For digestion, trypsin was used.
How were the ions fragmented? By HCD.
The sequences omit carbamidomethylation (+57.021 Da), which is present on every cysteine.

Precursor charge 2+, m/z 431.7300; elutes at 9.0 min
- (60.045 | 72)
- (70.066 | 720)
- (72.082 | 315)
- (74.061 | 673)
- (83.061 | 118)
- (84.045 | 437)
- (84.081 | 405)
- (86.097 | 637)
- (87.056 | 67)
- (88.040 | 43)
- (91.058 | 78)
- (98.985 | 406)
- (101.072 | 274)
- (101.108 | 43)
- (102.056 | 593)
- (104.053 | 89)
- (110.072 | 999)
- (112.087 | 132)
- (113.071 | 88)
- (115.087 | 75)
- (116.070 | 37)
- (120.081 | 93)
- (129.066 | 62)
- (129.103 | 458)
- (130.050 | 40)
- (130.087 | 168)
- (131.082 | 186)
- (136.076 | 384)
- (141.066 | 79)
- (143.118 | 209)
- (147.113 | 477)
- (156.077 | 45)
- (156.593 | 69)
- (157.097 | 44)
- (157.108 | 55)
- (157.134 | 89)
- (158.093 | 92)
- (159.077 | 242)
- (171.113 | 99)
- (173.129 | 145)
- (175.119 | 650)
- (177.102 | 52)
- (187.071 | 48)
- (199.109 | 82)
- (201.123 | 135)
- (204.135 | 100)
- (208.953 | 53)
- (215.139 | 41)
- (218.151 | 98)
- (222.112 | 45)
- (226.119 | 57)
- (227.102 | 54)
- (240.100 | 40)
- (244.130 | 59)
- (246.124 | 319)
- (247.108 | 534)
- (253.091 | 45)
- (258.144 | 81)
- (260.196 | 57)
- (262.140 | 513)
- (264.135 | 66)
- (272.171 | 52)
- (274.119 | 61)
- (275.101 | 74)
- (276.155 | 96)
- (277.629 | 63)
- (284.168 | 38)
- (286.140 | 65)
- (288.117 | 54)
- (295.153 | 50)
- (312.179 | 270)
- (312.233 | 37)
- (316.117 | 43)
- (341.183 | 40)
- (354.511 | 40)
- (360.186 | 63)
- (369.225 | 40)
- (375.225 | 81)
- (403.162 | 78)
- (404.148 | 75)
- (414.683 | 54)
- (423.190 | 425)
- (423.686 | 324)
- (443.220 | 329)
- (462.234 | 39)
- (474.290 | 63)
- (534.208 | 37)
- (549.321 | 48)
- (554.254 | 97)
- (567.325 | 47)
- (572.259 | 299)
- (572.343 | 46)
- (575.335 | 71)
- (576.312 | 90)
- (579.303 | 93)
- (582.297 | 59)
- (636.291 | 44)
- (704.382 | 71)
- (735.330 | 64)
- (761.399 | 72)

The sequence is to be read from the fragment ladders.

The precursor at m/z 431.7300 with charge 2+ has a neutral mass of 861.445 Da.

y ions: C-terminus first, starting mass water plus a proton (19.018):
y1 147.113: +128.095 = K
y2 276.155: +129.042 = E
y3 375.225: +99.070 = V
y4 474.290: +99.065 = V
y5 575.335: +101.045 = T
y6 704.382: +129.047 = E
y7 761.399: +57.017 = G
Final y -> MH+: 101.05 = T

Reading from the N-terminal end, the b series starts at a proton (1.007):
b2 159.077: +158.070 = possibly A + S, or G + T
b3 288.117: +129.040 = E

Peptide matched to the spectrum: TGETVVEK, computed mass 861.444 Da.

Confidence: 0.99
Fragment annotation: y1 at 147.11; y2 at 276.16; y3 at 375.23; y4 at 474.29; y5 at 575.34; y6 at 704.38; y7 at 761.40; b2 at 159.08; b3 at 288.12; y1-H2O at 129.10; y1-NH3 at 130.09; y2-H2O at 258.14; b2-H2O at 141.07; a1 at 74.06; a2 at 131.08; immonium V at 72.08; immonium E-H2O at 84.05; immonium K-NH3 at 84.08; immonium K at 101.11; immonium E at 102.06